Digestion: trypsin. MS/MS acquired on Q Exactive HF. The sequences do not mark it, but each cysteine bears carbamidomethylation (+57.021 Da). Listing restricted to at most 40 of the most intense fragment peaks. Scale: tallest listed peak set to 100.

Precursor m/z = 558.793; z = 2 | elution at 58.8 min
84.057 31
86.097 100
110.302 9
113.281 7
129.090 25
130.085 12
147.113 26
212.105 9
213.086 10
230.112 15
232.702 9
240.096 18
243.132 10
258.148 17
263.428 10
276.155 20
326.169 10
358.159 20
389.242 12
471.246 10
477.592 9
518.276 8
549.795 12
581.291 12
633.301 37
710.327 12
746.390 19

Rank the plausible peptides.
QEILDEIEK
Probability correct: 99%

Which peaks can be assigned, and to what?
imm(L/I) 86.097; y5 633.301; y1 147.113; int. LDE 358.159; y2 276.155; y6 746.390; b2-H2O 240.096; y2-H2O 258.148; a2 230.112; y1-NH3 130.085; y3 389.242; b5-H2O 581.291; p-H2O²⁺ 549.795; b6-H2O 710.327; int. EILD 471.246; int. EI 243.132; y4 518.276